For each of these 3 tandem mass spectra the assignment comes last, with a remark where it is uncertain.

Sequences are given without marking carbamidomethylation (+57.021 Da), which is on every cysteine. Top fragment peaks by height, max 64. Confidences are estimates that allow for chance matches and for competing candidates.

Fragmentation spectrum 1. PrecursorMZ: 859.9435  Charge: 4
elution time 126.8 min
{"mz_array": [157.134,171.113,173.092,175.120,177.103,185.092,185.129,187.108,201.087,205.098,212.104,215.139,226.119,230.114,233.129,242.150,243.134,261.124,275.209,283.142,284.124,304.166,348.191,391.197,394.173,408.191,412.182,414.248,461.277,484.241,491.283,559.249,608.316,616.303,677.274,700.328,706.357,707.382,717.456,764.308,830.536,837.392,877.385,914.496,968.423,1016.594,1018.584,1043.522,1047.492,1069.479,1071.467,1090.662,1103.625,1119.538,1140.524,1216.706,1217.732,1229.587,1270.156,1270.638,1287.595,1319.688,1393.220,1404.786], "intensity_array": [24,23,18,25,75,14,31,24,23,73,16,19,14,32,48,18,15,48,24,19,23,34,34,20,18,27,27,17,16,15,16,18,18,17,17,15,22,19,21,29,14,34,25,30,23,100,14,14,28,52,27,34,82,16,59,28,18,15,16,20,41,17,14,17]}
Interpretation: GFVSPYFVTDTDRM[+15.9949]EVLQENPYILITDKK at M+2 [55%] or GFVSPYFVTDTDRM[+15.9949]EVLQEN[+0.9840]PYILITDKK at M+1 [15%] or GFVSP[+15.9949]YFVTDTDRMEVLQENPYILITDKK at M+2 [5%] or GFVSPYFVTDTDRM[+15.9949]EVLQ[+0.9840]ENPYILITDKK at M+1 [5%]
Observed mass: 3435.745 Da (M+2 peak)
Labelled peaks (top candidate): 177.103 a2, 205.098 b2, 304.166 b3, 1090.662 y9, 275.209 y2, 187.108 y3-NH3²⁺, 717.456 y6, 391.197 b4, 491.283 y4, 830.536 y7

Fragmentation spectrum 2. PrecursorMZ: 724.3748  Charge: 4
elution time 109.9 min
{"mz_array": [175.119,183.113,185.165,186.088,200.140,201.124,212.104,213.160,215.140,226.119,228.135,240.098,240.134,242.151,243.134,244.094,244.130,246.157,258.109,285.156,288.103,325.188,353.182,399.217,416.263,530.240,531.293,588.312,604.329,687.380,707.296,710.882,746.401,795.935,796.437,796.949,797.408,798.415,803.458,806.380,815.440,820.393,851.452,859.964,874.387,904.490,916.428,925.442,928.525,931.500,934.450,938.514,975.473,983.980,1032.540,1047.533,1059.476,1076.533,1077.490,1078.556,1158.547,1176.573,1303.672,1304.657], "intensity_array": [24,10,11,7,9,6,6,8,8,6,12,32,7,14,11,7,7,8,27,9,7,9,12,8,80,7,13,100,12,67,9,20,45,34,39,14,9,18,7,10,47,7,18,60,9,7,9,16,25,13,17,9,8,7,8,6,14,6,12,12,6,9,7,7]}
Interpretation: no confident match
Observed mass: 2893.470 Da

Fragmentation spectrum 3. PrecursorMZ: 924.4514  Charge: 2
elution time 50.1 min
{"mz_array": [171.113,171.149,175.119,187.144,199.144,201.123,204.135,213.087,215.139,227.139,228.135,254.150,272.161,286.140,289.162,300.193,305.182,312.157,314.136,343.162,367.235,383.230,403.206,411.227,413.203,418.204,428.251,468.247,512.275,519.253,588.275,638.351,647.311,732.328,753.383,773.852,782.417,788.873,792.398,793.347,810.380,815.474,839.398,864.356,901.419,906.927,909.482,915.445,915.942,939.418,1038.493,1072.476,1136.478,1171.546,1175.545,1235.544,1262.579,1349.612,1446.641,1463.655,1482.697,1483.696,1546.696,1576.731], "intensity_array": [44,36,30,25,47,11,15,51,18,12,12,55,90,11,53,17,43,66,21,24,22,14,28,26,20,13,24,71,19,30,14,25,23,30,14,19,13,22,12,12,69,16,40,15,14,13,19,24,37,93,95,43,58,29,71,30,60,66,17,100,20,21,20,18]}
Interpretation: unidentified
Observed mass: 1846.888 Da

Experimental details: Proteolysis was carried out with trypsin. Data were collected on Q Exactive.